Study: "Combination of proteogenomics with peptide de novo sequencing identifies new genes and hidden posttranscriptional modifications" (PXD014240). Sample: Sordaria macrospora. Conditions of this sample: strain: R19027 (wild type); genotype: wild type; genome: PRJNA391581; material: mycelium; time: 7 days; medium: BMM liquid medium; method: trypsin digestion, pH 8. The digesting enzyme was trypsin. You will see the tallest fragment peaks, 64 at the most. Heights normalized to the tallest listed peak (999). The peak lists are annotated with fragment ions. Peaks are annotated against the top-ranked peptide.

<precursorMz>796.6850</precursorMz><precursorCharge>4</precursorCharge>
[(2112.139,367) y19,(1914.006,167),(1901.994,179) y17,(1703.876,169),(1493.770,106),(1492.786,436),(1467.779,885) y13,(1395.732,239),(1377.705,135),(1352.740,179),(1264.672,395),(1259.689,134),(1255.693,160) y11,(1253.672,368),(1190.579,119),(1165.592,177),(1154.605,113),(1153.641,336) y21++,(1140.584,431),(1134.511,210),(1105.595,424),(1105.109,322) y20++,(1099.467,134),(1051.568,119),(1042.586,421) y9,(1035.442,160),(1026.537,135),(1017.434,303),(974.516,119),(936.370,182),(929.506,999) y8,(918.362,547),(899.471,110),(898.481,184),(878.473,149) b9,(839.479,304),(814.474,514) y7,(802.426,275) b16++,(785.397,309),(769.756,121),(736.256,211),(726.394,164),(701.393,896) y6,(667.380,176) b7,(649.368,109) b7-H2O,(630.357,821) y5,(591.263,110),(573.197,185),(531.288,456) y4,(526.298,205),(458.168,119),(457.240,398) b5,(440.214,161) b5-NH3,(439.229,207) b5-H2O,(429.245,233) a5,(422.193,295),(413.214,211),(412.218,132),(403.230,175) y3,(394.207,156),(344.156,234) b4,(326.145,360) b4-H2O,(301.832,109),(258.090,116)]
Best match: GGTQIPIPNPPPLPSHLPDNVLDLAVQVER (prob. 99%)
PTMs: none
Elemental formula: C143H231N39O43
Calculated monoisotopic mass: 3182.7088 Da
Precursor mass error: +0.7 ppm
Explained intensity: 51%
Protein: Phosphoketolase (SMACR_08757, A0A8S8ZI24)
Position in protein: 2-31
Species: Sordaria macrospora
Observed mass: 3182.711 Da
Order not fixed by the main ion series: G1-Q4, P6-I7, P8-N9, P12-L13, P14-H16, P18-D19, N20-V21, V28-R30